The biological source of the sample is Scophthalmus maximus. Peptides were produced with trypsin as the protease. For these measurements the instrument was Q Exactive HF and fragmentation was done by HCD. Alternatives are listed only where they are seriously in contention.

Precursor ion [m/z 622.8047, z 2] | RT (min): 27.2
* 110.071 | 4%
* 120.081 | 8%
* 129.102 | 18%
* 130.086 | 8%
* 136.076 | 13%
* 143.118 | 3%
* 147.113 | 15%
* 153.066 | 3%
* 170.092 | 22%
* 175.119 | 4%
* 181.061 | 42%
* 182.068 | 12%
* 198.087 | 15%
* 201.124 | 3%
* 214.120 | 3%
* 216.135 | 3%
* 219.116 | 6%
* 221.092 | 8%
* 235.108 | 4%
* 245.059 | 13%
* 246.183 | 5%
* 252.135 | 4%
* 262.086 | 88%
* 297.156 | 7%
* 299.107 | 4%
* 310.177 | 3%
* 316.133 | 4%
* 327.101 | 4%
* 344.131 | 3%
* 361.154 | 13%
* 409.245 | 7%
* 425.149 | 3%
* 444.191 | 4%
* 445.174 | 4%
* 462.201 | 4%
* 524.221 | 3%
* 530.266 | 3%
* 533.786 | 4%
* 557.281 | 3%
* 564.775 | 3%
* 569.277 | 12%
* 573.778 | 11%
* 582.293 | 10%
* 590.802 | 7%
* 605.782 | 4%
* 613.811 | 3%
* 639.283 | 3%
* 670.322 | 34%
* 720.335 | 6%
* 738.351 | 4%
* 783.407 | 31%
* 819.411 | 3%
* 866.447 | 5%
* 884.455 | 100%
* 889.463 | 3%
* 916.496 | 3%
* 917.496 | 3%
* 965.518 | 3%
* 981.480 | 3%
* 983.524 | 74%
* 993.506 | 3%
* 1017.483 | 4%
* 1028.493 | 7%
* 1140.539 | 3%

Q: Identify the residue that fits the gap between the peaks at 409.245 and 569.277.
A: The spacing comes out at 160.032. That corresponds to cysteine (C) with carbamidomethylation, residue mass 160.031.

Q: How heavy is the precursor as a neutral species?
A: 1243.595 Da. Working: subtract the proton mass 1.00728 from the m/z, then multiply by 2.

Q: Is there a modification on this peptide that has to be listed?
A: Yes. What should be reported: oxidation on M2 and carbamidomethylation on C7.

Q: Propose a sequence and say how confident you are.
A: NM[Oxidation]VTLTC[Carbamidomethyl]YVK
Confidence in the match: high, 99%
Other contenders: nothing close

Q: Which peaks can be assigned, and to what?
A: 129.102 is y1-H2O, 130.086 is y1-NH3, 136.076 is immonium Y, 147.113 is y1, 198.087 is b2-CH4SO, 201.124 is internal VT, 245.059 is b2-NH3, 246.183 is y2, 262.086 is b2, 297.156 is b3-CH4SO, 344.131 is b3-NH3, 361.154 is b3, 409.245 is y3, 425.149 is internal TC[Carbamidomethyl]Y, 444.191 is b4-H2O, 445.174 is b4-NH3, 462.201 is b4, 524.221 is internal TC[Carbamidomethyl]YV, 557.281 is b5-H2O, 569.277 is y4, 590.802 is precursor-CH4SO++, 670.322 is y5, 783.407 is y6, 866.447 is y7-H2O, 884.455 is y7, 965.518 is y8-H2O, 983.524 is y8